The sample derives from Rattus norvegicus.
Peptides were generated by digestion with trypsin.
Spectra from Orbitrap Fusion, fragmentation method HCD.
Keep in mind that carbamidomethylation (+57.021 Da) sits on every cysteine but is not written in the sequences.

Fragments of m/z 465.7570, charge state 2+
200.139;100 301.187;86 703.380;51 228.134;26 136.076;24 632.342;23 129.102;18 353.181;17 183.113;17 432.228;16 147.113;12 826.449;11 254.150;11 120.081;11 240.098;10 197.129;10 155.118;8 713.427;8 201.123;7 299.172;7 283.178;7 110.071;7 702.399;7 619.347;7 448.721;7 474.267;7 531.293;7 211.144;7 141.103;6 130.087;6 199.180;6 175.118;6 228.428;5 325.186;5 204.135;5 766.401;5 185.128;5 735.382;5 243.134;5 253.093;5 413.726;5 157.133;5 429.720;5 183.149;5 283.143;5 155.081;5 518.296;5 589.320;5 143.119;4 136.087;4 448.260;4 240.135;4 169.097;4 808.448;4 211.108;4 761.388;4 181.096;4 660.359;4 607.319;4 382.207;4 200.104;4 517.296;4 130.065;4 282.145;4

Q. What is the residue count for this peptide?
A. It has 9 residues.

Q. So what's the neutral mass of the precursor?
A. 929.499 Da [(m/z − 1.00728) × 2].

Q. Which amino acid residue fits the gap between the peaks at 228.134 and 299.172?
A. A difference of 71.038 is observed; it matches alanine (A), residue mass 71.037.

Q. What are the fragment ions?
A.
147.113	y1+ +K
204.135	y2+ +G
301.187	y3+ +P
432.228	y4+ +M
531.293	y5+ +V
632.342	y6+ +T
703.380	y7+ +A
228.134	b2+ +NL
299.172	b3+ +A
129.102	y1-H2O+
130.087	y1-NH3+
283.178	y3-H2O+
211.108	b2-NH3+
282.145	b3-NH3+
382.207	b4-H2O+
200.139	a2+
155.081	int PG
157.133	int LA-CO
183.113	int TV-H2O
185.128	int LA
201.123	int TV

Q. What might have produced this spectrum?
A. NLATVMPGK [almost certain, 99%]

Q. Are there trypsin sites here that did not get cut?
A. Missed cleavages: none.

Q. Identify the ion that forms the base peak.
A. It is a2+ at m/z 200.139: the first 2 residues (NL), charge 1+, minus CO.

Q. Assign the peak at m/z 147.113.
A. m/z 147.113 is labelled y1+, which refers to the last residue (K), charge 1+.

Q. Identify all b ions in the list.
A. b2 and b3.